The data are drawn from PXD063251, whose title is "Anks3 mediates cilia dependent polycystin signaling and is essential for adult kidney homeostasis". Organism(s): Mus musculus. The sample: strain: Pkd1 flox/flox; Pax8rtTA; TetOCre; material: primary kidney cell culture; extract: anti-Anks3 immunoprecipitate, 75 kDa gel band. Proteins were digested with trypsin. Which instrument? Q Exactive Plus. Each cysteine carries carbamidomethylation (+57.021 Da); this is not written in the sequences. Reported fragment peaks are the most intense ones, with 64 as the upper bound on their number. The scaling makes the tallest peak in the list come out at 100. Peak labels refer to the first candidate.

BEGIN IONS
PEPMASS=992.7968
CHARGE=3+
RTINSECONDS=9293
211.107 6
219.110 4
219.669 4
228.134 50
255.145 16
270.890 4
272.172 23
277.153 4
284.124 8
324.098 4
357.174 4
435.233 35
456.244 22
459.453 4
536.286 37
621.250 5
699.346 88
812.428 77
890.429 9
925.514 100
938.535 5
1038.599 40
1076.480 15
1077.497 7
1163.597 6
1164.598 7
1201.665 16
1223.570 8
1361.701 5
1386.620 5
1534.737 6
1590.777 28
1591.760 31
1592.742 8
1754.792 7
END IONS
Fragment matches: 272.172: y2 | 435.233: y3 | 536.286: y4 | 699.346: y5 | 812.428: y6 | 925.514: y7 | 1038.599: y8 | 1201.665: y9 | 1361.701: y10 | 1590.777: y13 | 228.134: b2 | 456.244: b4 | 890.429: b8 | 1076.480: b10 | 1223.570: b11 | 1386.620: b12 | 255.145: y2-NH3 | 211.107: b2-NH3 | 277.153: int. YI | 357.174: int. QID | 621.250: int. PSSYGE
Possible peptides:
1) VQIDPSSYGEFYGGDCYIILYTYPR (confidence 0.99)
Precursor mass error: -0.1 ppm
Bonds covered: 15 of 24
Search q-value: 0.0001
Observed mass: 2975.369 Da